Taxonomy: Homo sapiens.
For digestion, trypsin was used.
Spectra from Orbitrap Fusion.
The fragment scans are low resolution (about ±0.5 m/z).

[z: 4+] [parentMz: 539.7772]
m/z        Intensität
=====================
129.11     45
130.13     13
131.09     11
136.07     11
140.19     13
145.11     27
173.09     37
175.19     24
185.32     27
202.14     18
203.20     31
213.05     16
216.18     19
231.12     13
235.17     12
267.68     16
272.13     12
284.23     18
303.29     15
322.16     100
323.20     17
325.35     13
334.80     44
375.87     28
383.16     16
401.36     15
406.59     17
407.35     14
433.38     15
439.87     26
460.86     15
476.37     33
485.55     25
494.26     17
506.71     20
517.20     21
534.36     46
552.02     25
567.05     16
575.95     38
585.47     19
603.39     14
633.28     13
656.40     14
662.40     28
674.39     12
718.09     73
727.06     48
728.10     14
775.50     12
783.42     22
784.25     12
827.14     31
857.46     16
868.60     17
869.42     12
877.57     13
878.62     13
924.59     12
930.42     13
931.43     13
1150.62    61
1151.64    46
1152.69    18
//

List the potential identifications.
{"ATETTSLSSKPEYVKPDFR": "almost certain"}

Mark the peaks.
175.19: y1; 322.16: y2; 534.36: y4; 267.68: y4++; 662.40: y5; 924.59: y7; 1150.62: y9; 575.95: y9++; 727.06: y12++; 783.42: y13++; 827.14: y14++; 877.57: y15++; 173.09: b2; 439.87: b9++; 718.09: y12-H2O++; 868.60: y15-H2O++; 284.23: b3-H2O; 145.11: a2; 136.07: imm Y; 1151.64: y9 isotope

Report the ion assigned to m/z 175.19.
The signal at m/z 175.19 corresponds to y1, namely the last residue (R), charge 1+.

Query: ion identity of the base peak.
The ion y2 gives the peak at m/z 322.16; it corresponds to the last 2 residues (FR), charge 1+.

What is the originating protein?
Centrosomal protein of 192 kDa (CEP192, Q8TEP8), residues 1117 to 1135.

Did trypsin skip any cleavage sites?
Missed sites: 0.